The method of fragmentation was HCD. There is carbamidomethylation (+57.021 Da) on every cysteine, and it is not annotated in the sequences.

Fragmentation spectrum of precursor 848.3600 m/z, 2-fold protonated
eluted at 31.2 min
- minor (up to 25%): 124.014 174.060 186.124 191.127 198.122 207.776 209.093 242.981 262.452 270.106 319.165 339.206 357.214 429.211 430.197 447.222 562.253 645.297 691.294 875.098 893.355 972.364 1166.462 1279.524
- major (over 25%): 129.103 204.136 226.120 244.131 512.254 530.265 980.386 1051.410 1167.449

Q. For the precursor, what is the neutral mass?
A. Neutral mass: 1694.705 Da; formula: (m/z − 1.00728) × 2.

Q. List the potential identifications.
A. {"[Acetyl]-MDKLDASSDEDQDGK": "99%"}

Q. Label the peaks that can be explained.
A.
y1-H2O	129.103
b1	174.060
y2-H2O	186.124
y2	204.136
int. DK	244.131
y3	319.165
int. DKL	357.214
y4-H2O	429.211
y4-NH3	430.197
y4	447.222
b4-H2O	512.254
b4	530.265
y5	562.253
b5	645.297
y6	691.294
y8	893.355
y9	980.386
y11	1166.462
y12	1279.524

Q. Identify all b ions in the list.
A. b1, b4 and b5.

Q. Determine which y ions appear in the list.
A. y2, y3, y4, y5, y6, y8, y9, y11 and y12.